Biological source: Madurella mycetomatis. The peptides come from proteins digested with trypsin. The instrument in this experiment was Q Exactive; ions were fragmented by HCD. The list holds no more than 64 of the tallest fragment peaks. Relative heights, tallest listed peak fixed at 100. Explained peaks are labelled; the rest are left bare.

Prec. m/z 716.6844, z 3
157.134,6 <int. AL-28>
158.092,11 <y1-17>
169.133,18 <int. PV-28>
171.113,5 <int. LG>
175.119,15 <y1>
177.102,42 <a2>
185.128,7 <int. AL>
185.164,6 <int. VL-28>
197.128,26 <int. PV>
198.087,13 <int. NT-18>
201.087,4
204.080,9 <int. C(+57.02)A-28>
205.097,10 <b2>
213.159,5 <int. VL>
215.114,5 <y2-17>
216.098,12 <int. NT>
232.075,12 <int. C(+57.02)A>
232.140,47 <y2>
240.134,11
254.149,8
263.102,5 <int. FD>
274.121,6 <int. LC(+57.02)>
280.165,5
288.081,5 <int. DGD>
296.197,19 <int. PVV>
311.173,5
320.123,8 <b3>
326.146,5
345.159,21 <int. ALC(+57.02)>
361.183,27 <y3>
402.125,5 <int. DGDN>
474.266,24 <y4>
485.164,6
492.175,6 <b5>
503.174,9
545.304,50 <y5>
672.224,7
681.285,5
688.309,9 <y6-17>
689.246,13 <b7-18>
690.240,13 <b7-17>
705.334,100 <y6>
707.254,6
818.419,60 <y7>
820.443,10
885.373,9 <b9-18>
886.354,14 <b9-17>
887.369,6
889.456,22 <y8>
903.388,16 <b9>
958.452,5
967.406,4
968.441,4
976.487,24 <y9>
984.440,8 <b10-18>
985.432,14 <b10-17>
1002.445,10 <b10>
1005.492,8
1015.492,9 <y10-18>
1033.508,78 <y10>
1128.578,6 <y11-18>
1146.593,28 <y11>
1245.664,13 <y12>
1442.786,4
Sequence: GFDGDNTPVVLGSALC(+57.02)ALEGR, confident
Molecular formula: C91H146N26O32S
Theoretical neutral mass: 2147.0317 Da
Precursor mass error: -0.2 ppm
Bonds covered: 15 of 20
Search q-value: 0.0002
Protein match: Elongation factor Tu (MMYC01_203541, A0A175WBP1)
Protein positions: 203-223
Precursor neutral mass: 2147.031 Da
Cleavage: one end was not made by the enzyme
Order not shown by the fragments: G1-F2, G4-D5, N6-V9